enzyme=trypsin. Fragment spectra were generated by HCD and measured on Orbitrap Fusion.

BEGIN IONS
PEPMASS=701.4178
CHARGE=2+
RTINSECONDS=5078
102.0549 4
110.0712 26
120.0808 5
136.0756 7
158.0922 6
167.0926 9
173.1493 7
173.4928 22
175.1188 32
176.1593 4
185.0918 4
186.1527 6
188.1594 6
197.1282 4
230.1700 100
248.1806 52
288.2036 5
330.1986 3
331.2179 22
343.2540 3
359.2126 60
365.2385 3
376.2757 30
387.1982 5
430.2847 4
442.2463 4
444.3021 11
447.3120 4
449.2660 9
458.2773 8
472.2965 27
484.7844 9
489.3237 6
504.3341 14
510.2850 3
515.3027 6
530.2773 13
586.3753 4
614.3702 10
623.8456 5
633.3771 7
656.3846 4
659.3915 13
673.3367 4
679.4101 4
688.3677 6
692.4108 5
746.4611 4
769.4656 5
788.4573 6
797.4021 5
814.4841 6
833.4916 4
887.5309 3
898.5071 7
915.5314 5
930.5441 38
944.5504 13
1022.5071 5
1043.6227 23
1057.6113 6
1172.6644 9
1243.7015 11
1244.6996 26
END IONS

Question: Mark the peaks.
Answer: tag ion (230.17) | b1 (359.21) | y1 (175.12) | y11 (1043.62) | a1 (331.22) | y10 (944.55) | b4 (614.37) | b2 (458.28) | b3 (515.30) | y1-NH3 (158.09) | b9 (1057.61) | b6 (814.48) | y8 (788.46) | precursor-H2O++ (692.41) | b7 (915.53) | a4 (586.38) | immonium E (102.05) | a2 (430.28) | y9 (887.53)

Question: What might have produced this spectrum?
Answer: [+229.1629]-EVGVSITAAAVR
Match confidence: 95%
Looks chimeric with: [+229.1629]-ELPSLEQK[+229.1629]/2 at m/z 701.42, with y1 (376.28) | b2 (472.30) | y2 (504.33) | y3 (633.38) | b4 (656.38) | y4 (746.46) | b5 (769.47) | y5 (833.49) | b6 (898.51) | y6 (930.54)